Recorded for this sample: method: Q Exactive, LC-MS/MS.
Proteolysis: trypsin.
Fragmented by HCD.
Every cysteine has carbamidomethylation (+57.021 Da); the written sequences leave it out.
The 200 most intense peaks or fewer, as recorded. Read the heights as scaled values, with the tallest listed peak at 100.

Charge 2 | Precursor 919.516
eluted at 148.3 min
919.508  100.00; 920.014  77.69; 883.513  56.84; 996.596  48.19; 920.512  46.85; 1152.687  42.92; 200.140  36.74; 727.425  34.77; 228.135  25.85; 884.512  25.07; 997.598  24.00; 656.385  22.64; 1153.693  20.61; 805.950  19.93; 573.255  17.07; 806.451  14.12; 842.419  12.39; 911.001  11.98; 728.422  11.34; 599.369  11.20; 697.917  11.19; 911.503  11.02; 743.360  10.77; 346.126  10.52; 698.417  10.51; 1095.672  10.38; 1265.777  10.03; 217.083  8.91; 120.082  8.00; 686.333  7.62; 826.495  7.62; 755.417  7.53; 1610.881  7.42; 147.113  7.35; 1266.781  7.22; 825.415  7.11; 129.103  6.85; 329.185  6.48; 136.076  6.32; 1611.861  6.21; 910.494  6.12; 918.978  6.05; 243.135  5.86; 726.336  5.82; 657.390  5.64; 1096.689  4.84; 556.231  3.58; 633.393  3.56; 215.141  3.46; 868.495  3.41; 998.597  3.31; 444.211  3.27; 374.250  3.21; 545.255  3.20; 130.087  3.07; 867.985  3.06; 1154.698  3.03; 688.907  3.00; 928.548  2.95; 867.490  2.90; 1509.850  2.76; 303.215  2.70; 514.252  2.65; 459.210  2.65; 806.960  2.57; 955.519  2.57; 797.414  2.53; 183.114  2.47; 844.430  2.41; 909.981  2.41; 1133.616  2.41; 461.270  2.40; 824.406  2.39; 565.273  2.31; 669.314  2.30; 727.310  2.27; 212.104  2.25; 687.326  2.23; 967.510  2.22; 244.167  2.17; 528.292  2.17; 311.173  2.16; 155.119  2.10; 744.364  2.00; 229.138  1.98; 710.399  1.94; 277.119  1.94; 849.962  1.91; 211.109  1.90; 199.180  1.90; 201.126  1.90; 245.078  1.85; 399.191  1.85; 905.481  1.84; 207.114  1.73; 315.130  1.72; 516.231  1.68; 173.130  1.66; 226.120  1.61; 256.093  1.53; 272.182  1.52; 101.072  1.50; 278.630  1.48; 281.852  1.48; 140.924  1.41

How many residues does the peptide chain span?
18 residues in total.

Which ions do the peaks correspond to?
y1	147.11
y2	303.22
y3	374.25
y5	599.37
y6	656.39
y7	727.43
y8	826.50
y9	883.51
y10	996.60
y11	1095.67
y12	1152.69
y13	1265.78
y13++	633.39
y14++	697.92
y15	1509.85
y15++	755.42
y16	1610.88
y16++	805.95
b2	228.14
b3	329.19
b4	444.21
b5	573.26
b6	686.33
b7	743.36
b8	842.42
b9	955.52
y1-H2O	129.10
y1-NH3	130.09
y7-NH3	710.40
y14-H2O++	688.91
b2-NH3	211.11
b3-H2O	311.17
b5-NH3	556.23
b6-NH3	669.31
b7-NH3	726.34
b8-H2O	824.41
b8-NH3	825.42
a2	200.14
a5	545.26
parent-H2O++	910.49
parent-NH3++	911.00
int. IT	215.14
int. TD	217.08
int. PQ	226.12
int. EL	243.14
int. DE	245.08
int. TDE	346.13
int. ITDE	459.21
Q immonium	101.07
b2 isotope	229.14
y6 isotope	657.39
y14++ isotope	698.42
y7 isotope	728.42
b7 isotope	744.36
y16++ isotope	806.45
y9 isotope	884.51
parent-NH3++ isotope	911.50
y10 isotope	997.60
y10 2nd isotope	998.60
y12 isotope	1153.69
y12 2nd isotope	1154.70
y13 isotope	1266.78

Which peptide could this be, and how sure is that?
NITDELGVLGVAGPQARK
Estimated probability: 99%

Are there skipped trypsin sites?
Missed cleavage count: 1; located after R17.